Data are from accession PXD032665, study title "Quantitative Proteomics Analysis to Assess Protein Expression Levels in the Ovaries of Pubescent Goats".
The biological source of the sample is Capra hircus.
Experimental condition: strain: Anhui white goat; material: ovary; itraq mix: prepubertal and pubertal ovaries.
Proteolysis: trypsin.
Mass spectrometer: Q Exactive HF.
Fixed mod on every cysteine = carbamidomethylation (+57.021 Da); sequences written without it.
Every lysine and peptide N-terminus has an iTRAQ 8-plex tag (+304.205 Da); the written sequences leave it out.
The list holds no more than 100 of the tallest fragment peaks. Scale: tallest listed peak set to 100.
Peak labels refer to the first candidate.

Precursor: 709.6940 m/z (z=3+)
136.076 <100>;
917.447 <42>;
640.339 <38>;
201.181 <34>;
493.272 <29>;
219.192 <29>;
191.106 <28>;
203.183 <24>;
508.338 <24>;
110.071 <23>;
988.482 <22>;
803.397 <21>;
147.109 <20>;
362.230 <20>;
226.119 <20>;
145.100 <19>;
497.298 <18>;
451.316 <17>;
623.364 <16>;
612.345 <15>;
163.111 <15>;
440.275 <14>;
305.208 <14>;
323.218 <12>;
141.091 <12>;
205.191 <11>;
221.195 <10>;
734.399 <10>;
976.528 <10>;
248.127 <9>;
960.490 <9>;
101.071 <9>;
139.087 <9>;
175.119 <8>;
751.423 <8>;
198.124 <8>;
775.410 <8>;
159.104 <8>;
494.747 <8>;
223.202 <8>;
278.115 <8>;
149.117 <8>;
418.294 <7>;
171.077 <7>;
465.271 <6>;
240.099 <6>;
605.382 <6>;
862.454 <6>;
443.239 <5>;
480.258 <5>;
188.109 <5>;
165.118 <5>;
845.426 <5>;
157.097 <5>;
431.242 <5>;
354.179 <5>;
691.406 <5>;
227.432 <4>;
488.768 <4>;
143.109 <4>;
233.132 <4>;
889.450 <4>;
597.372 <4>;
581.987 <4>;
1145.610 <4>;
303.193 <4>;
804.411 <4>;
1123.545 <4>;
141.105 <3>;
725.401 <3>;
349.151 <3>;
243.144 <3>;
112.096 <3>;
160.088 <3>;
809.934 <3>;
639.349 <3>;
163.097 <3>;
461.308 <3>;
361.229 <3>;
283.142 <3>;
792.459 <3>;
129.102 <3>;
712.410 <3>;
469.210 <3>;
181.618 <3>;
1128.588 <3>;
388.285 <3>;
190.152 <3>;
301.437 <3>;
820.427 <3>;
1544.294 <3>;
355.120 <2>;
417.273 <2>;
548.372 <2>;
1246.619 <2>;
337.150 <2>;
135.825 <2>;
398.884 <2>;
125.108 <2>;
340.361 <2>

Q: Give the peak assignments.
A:
  101.07 imm Q
  136.08 imm Y
  198.12 int(PQ-CO)
  226.12 int(PQ)
  278.12 int(YN)
  349.15 int(YNA)
  362.23 b1
  431.24 y5-H2O^2
  451.32 y1
  465.27 a2
  480.26 y6-NH3^2
  488.77 y6^2
  493.27 b2
  508.34 y2
  612.35 a3
  623.36 y3
  640.34 b3
  734.40 y4-NH3
  751.42 y4
  775.41 a4
  803.40 b4
  862.45 y5-NH3
  889.45 a5
  917.45 b5
  960.49 a6
  976.53 y6
  988.48 b6

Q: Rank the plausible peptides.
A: GMFYNAYPQQDGK
P(correct): 99%